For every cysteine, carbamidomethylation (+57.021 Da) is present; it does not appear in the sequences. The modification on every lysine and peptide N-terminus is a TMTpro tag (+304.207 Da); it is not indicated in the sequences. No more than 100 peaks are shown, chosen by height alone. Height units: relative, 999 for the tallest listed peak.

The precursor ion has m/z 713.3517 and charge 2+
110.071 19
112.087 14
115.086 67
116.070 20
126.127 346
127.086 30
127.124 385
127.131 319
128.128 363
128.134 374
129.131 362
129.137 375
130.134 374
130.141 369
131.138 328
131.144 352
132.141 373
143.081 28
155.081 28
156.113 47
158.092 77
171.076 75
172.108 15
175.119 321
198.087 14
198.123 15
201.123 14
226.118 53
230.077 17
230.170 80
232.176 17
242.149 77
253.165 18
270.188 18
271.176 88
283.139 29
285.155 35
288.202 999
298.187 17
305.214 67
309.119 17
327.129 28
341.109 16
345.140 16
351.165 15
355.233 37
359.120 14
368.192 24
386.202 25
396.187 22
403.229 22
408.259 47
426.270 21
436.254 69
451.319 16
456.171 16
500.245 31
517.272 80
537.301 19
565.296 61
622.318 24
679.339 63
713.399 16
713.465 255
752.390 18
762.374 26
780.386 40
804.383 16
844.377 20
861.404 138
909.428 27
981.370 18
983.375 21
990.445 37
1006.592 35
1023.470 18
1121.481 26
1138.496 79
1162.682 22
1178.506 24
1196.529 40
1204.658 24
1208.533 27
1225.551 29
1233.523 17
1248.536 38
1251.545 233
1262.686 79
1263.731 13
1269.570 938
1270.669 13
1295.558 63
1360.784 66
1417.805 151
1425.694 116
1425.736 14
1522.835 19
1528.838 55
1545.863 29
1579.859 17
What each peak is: 175.12 y1 +R, 288.20 y2 +L, 403.23 y3 +D, 517.27 y4 +N, 804.38 y7 +GTE, 861.40 y8 +G, 990.45 y9 +E, 436.25 b1 +M, 565.30 b2 +E, 622.32 b3 +G, 679.34 b4 +G, 780.39 b5 +T, 909.43 b6 +E, 1023.47 b7 +N, 1138.50 b8 +D, 158.09 y1-NH3, 271.18 y2-NH3, 386.20 y3-NH3, 500.25 y4-NH3, 844.38 y8-NH3, 762.37 b5-H2O, 1121.48 b8-NH3, 408.26 a1, 537.30 a2, 752.39 a5, 1425.69 prec, 230.08 int ND, 327.13 int TEN-H2O, 341.11 int END-H2O, 345.14 int TEN, 359.12 int END, 112.09 R-NH3 immonium, 305.21 whole tag, 126.13 reporter ion, 127.12 reporter ion, 127.13 reporter ion, 128.13 reporter ion, 128.13 reporter ion, 129.13 reporter ion, 129.14 reporter ion, 130.13 reporter ion, 130.14 reporter ion, 131.14 reporter ion, 131.14 reporter ion, 132.14 reporter ion
Sequence: MEGGTENDLR
Estimated probability: 99%
Modifications: only the fixed ones
Calculated mass: 1424.6890 Da
Matched intensity: 69%
Bonds covered: 9 of 9
From protein: Serrate RNA effector molecule homolog (Srrt, Q99MR6)
Species: Mus musculus
Order not fixed by the main ion series: none

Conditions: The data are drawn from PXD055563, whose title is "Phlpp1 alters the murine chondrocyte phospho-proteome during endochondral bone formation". The biological material was derived from Mus musculus. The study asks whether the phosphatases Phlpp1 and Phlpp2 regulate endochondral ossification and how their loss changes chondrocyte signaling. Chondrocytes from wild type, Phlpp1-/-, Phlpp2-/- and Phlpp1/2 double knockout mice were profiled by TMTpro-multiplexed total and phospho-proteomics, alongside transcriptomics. Peptides were generated by digestion with trypsin. For these measurements the instrument was Orbitrap Fusion Lumos.